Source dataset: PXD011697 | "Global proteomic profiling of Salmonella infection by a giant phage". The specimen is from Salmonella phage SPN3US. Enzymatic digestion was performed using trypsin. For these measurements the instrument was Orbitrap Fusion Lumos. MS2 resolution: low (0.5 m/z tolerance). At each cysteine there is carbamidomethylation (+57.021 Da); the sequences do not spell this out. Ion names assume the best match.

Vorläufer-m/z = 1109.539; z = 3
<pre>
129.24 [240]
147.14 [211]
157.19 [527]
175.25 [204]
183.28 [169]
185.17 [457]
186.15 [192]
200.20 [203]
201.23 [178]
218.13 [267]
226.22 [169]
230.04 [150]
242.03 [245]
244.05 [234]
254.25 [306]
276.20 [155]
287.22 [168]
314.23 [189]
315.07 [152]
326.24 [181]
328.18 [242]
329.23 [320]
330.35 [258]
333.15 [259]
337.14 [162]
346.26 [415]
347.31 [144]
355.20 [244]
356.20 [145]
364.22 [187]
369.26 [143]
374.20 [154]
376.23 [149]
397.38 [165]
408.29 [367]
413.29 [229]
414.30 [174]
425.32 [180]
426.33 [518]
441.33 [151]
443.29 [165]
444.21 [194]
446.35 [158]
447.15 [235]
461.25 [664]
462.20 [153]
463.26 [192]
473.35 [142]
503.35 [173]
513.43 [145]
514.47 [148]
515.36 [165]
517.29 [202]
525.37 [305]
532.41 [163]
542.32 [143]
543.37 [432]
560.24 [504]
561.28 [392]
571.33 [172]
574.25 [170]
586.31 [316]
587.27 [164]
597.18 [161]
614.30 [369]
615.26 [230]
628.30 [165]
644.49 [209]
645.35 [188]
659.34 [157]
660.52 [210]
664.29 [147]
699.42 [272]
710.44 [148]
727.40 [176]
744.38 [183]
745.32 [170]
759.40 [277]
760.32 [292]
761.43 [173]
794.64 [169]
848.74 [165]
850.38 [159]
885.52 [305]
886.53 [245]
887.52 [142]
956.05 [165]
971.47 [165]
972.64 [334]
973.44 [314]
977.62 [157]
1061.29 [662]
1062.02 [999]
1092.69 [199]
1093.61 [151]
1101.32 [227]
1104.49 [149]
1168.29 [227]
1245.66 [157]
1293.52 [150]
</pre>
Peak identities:
147.14  y1
218.13  y2
346.26  y3
461.25  y4
560.24  y5
659.34  y6
885.52  y8
972.64  y9
1061.29  y19++
185.17  b2
517.29  b5
744.38  b7
200.20  y2-H2O
329.23  y3-NH3
444.21  y4-NH3
542.32  y5-H2O
614.30  b6-NH3
157.19  a2
374.20  a4
443.29  y4-H2O or y8++
462.20  y4 iso1
Peptide matches:
1. ALGCDNISYLVPNRFEDGYGLSPEVVDQAK, very strong, 99%
Modifications: only the fixed ones; Molecular formula: C146H224N38O49S; Share of listed intensity explained: 28%; Cleavages seen: 12 of 29; Stretches of unproven order: A1-L2, G3-D5, N6-I7, S8-V11, P12-L21, P23-E24